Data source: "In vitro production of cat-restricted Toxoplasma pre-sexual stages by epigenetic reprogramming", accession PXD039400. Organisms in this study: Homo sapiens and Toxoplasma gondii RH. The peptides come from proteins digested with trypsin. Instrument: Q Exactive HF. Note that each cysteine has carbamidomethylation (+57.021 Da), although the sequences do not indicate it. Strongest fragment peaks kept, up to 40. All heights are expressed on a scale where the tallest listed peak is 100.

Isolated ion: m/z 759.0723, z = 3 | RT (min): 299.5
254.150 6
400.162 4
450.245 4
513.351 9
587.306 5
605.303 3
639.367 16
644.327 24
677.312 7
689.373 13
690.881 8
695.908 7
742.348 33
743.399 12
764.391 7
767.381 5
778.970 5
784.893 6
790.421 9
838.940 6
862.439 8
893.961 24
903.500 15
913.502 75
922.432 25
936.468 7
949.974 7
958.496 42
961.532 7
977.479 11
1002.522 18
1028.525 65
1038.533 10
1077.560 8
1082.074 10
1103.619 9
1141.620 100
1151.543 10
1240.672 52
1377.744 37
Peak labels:
254.150	b3-H2O
450.245	y3
587.306	y4
644.327	y5
689.373	y12^2
743.399	y6
767.381	b8-H2O
838.940	y15^2
893.961	y16-H2O^2
913.502	y8
958.496	y17-NH3^2
1002.522	y18^2
1028.525	y9
1141.620	y10
1240.672	y11
1377.744	y12
Peptide matches:
  LSAAQQDALHVIDGLVGHFQR | 0.99
Modified residues: none
Chemical formula: C100H159N31O30
Precursor mass error: +3.6 ppm
Intensity explained: 67%
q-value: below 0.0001
Organism: Toxoplasma gondii
Measured neutral mass: 2274.195 Da